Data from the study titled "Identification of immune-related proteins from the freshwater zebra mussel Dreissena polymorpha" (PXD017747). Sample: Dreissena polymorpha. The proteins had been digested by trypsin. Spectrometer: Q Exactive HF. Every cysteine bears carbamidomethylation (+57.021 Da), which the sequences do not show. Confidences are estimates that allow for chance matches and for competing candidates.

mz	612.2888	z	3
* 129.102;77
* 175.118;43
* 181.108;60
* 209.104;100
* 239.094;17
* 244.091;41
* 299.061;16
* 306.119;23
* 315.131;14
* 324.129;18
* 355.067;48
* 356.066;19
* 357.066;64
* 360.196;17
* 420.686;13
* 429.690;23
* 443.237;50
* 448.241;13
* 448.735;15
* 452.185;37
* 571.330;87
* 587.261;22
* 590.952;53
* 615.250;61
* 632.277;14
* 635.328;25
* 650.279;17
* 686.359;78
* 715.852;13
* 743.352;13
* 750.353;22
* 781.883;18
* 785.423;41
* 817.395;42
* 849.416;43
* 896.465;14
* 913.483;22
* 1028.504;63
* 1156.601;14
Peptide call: HADQYKDQVDKM[Oxidation]NAR
ID confidence: confident, 99%
Mods: oxidation on M12
Theoretical neutral mass: 1833.8428 Da
Precursor error: +1.0 ppm
Explained intensity: 67%
Source protein: Myosin motor domain-containing protein (DPMN_026642, A0A9D4RDQ0)
Taxon: Dreissena polymorpha
Order taken from the database: H1-A2, K11-M12, N13-A14
Peak annotations: 175.118 = y(1), 181.108 = a(2), 209.104 = b(2), 306.119 = b(3)-H2O, 315.131 = internal-ADQ, 324.129 = b(3), 360.196 = y(3), 420.686 = b(7)-H2O^2+, 429.690 = b(7)^2+, 443.237 = y(4)-CH4SO, 452.185 = b(4), 571.330 = y(5)-CH4SO, 590.952 = precursor-CH4SO^3+, 615.250 = b(5), 635.328 = y(5), 686.359 = y(6)-CH4SO, 743.352 = b(6), 750.353 = y(6), 785.423 = y(7)-CH4SO, 849.416 = y(7), 913.483 = y(8)-CH4SO, 1028.504 = y(9)-CH4SO, 1156.601 = y(10)-CH4SO